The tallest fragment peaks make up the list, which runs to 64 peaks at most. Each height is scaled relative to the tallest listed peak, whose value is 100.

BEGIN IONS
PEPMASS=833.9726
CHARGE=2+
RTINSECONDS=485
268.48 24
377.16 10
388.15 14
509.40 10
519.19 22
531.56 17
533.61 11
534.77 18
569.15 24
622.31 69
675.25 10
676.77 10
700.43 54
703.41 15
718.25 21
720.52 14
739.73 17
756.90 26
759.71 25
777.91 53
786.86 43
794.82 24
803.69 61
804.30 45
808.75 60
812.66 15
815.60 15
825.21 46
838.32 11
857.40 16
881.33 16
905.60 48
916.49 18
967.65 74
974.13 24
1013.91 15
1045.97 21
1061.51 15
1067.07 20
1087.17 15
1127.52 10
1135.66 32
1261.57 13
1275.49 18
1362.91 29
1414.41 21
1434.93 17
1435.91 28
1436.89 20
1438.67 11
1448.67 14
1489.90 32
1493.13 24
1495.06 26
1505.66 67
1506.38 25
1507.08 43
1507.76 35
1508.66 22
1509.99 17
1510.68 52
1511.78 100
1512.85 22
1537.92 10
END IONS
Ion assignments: 967.65 -> b3 | 700.43 -> y7 | 825.21 -> prec-H2O(2+) | 1135.66 -> b5 | 1435.91 -> b8 | 1436.89 -> b8+i | 1261.57 -> y9
Sequence: [TMTpro]-TK[TMTpro]EPAGENGR (secure, 98%)
Modifications: a TMTpro tag on the N-terminus and a TMTpro tag on K2; Formula: C58[13C]14H121N17[15N]4O23; Precursor error: +0.7 ppm; Share of listed intensity explained: 15%; Bonds covered: 4 of 9; Source protein: NADPH--cytochrome P450 reductase (Por, P37040); Protein positions: 496-505; Protein's organism: Mus musculus; Measured neutral mass: 1665.931 Da

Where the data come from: The biological source of the sample is Mus musculus. Experimental condition: material: liver; mixed channels: liver from 8 mouse strains (129S1/SvImJ, A/J, C57BL/6J, CAST/EiJ, NOD/ShiLtJ, NZO/HlLtJ, PWK/PhJ, WSB/EiJ). The protease here was trypsin. Acquisition details: instrument Orbitrap Eclipse, fragmentation CID. Expect fragment mass errors of up to 0.5 m/z.